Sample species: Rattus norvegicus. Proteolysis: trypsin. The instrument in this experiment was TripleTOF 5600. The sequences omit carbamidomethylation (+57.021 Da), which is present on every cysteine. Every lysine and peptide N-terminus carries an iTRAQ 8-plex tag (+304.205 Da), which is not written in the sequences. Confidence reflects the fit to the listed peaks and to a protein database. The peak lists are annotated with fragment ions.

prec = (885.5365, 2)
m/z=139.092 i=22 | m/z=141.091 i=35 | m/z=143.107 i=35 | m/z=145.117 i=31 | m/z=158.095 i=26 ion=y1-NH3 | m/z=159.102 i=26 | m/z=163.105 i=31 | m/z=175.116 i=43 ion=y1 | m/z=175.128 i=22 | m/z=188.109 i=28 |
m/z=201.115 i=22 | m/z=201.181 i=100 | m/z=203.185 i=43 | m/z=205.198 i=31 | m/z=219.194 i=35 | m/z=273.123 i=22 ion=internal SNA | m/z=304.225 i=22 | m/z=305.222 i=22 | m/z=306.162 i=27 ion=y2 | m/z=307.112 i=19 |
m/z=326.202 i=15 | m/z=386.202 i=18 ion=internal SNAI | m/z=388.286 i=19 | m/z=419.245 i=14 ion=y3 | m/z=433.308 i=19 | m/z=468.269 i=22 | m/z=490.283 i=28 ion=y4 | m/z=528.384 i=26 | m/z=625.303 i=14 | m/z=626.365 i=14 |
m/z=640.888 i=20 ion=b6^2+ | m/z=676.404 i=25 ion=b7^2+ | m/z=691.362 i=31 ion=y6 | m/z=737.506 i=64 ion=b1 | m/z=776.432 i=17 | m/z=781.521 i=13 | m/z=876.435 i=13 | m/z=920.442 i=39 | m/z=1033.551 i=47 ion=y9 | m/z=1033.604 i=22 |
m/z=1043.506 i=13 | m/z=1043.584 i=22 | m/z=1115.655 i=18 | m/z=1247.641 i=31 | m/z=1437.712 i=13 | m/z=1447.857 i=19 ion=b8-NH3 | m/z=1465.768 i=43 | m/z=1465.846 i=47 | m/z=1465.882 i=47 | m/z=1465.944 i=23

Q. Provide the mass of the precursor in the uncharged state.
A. 1769.058 Da, which is the difference m/z − 1.00728 multiplied by 2.

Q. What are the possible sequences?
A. KITQSNAIMR, near certain, 99%

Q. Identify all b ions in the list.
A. b1, b6 and b7.

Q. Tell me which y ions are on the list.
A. y1, y2, y3, y4, y6 and y9.

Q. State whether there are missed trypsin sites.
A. It contains 1, located after K1.